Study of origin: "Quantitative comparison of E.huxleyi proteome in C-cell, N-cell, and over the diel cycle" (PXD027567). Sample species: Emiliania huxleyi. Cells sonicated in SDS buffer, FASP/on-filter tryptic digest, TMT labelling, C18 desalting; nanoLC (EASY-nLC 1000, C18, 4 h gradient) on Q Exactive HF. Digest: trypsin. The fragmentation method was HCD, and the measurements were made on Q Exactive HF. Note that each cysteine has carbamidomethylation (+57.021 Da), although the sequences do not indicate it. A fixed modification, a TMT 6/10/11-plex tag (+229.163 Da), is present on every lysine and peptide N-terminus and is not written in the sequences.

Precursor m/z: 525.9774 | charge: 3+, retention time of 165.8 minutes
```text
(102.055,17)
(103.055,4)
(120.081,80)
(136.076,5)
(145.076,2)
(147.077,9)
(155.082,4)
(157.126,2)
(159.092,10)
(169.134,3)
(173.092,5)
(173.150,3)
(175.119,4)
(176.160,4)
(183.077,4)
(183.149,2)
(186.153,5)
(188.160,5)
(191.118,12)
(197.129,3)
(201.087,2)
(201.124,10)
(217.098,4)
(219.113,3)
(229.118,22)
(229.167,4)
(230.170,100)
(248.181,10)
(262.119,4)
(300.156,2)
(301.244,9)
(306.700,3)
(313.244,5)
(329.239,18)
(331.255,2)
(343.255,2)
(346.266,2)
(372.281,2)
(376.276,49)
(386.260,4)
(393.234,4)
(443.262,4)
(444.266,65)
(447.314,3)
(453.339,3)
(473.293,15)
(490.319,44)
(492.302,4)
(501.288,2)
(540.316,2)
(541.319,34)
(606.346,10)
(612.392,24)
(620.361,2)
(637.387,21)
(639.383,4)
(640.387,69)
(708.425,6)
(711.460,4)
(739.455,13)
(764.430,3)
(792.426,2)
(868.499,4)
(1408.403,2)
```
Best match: VDPVVEAFNK [0.99]
Modified residues: only the fixed ones
Formula: C67[13C]8H120N14[15N]2O20
Monoisotopic mass: 1574.9074 Da
Precursor mass error: +1.9 ppm
Matched intensity: 82%
From protein: phosphoenolpyruvate carboxykinase (ATP) (PEPCK_1, R1EG52)
Protein positions: 18-27
Fragment matches:
Imm-E: 102.055
Imm-F: 120.081
int. PV-CO: 169.134
int. EA-CO: 173.092
int. EA-H2O: 183.077
int. AF-CO: 191.118
int. PV: 197.129
int. EA: 201.087
int. VE-CO: 201.124
int. AF: 219.113
int. VE: 229.118
cleaved tag: 230.170
int. FN: 262.119
int. VEA: 300.156
a1+: 301.244
b1+: 329.239
y1+: 376.276
b2+: 444.266
y2-NH3+: 473.293
y2+: 490.319
b3+: 541.319
a4+: 612.392
y3-NH3+: 620.361
y3+: 637.387
b4+: 640.387
y4+: 708.425
a5+: 711.460
b5+: 739.455
b6+: 868.499